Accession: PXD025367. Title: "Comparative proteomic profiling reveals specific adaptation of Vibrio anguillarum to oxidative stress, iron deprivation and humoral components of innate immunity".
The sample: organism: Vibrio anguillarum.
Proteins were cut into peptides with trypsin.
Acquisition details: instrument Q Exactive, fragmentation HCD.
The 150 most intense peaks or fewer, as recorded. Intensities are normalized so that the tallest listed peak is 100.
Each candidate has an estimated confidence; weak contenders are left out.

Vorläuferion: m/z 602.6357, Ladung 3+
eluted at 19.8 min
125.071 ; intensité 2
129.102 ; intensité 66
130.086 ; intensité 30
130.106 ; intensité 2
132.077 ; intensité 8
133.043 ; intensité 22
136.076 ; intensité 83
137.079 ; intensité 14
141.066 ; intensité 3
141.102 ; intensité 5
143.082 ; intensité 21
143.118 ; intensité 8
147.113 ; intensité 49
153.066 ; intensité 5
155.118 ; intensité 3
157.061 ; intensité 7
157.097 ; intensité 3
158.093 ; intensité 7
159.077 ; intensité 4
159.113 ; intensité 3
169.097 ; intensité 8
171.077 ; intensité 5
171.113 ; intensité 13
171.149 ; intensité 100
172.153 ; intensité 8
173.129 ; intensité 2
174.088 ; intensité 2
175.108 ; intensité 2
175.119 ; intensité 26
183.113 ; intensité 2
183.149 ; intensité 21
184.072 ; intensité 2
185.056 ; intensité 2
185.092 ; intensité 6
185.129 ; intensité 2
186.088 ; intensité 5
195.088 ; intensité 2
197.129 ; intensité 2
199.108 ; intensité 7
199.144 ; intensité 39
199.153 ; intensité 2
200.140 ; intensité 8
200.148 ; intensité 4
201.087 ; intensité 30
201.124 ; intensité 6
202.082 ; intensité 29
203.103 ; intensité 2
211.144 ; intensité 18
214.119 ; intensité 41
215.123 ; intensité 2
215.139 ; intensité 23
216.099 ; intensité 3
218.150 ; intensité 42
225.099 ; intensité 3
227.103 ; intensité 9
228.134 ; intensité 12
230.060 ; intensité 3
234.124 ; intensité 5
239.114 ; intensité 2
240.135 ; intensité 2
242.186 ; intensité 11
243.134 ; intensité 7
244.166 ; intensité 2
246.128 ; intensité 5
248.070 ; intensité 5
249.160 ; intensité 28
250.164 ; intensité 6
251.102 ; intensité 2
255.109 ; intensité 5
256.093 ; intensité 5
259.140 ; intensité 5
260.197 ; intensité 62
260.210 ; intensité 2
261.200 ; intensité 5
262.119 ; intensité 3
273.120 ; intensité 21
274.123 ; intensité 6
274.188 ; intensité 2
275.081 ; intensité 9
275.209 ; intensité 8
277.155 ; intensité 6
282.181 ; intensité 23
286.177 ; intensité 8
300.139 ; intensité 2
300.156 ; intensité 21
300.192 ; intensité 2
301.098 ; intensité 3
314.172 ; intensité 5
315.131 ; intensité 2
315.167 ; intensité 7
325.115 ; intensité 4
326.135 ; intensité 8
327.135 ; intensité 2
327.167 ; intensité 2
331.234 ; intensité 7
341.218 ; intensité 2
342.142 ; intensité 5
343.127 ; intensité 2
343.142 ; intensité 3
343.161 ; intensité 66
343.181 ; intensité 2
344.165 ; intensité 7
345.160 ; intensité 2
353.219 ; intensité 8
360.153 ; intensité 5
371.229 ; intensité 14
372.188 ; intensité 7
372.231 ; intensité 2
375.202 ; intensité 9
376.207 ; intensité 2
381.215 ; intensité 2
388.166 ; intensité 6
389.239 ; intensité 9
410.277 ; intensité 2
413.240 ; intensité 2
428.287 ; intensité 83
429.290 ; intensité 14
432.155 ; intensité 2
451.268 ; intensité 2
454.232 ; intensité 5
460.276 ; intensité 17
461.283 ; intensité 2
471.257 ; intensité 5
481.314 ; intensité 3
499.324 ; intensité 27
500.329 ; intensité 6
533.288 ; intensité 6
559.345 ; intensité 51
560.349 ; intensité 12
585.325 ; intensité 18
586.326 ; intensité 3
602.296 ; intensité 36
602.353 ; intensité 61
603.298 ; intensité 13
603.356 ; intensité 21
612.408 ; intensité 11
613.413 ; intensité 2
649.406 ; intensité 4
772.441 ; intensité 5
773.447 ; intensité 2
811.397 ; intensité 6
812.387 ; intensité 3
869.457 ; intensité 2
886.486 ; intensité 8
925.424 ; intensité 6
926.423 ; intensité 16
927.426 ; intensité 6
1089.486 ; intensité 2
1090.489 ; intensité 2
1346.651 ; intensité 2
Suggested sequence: VVSNASC(cam)TTNC(cam)LAPLAK (confidence 0.65); else VVSNASC(cam)TTNC(cam)LAPIAK (confidence 0.35)
Measured neutral mass: 1804.885 Da
Marked peaks (top candidate):
171.149  a2
428.287  y4
129.102  y1-18
147.113  y1
218.150  y2
199.144  b2
130.086  y1-17
499.324  y5
282.181  LAP internal
133.043  immonium C(cam)
273.120  SNA internal
429.290  y4 isotope
612.408  y6
172.153  a2 isotope
200.140  y2-18
353.219  APLA internal
286.177  b3
886.486  y8
372.188  VSNA internal
331.234  y3
500.329  y5 isotope
274.123  SNA internal isotope
388.166  NC(cam)L internal
201.124  y2-17
471.257  b5
255.109  SNA-18 internal
454.232  b5-17
360.153  SNAS internal
772.441  y7
200.148  b2 isotope
613.413  y6 isotope
410.277  y4-18
773.447  y7 isotope
869.457  y8-17
130.106  y1-18 isotope
345.160  C(cam)LA internal